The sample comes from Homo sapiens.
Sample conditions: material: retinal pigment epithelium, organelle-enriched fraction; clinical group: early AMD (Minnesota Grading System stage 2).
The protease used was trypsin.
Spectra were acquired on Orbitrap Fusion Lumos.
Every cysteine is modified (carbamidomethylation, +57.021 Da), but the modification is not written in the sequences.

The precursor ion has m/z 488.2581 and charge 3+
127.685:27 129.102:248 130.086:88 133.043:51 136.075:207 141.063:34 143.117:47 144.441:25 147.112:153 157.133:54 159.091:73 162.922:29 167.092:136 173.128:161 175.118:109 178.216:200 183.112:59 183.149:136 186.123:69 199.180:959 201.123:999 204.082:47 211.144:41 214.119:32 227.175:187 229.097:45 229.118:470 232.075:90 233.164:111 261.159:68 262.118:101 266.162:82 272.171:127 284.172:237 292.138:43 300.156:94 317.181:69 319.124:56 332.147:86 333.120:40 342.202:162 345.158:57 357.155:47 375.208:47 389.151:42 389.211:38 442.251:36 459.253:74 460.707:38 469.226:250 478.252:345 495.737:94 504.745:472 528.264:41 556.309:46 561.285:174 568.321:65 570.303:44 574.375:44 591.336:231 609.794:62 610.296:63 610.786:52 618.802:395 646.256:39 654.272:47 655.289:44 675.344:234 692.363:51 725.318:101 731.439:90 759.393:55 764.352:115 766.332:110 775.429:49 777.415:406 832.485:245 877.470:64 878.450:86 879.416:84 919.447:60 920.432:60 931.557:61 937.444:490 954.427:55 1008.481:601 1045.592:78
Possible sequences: {"LLDICAAM[+15.9949]GLLEK": "highly likely"}
Precursor error: -3.2 ppm
Explained intensity: 37%
Backbone bonds with an ion: 6 of 12
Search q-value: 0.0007
Protein: Probable bifunctional dTTP/UTP pyrophosphatase/methyltransferase protein (ASMTL, O95671)
Protein positions: 338-350
Protein's organism: Homo sapiens
Measured neutral mass: 1461.752 Da
Ion assignments:
y1 +K	147.112
y7	777.415
y7^2+	389.211
y9 +CA	1008.481
y9^2+	504.745
y10^2+ +I	561.285
y11^2+ +D	618.802
y12^2+ +L	675.344
b2 +LL	227.175
b3 +D	342.202
y1-18	129.102
y1-17	130.086
y9-18^2+	495.737
y11-18^2+	609.794
a2	199.180
int(ICA)	345.158
int(DIC)	389.151
Imm-C(cam)	133.043
y11-18^2+ M+1	610.296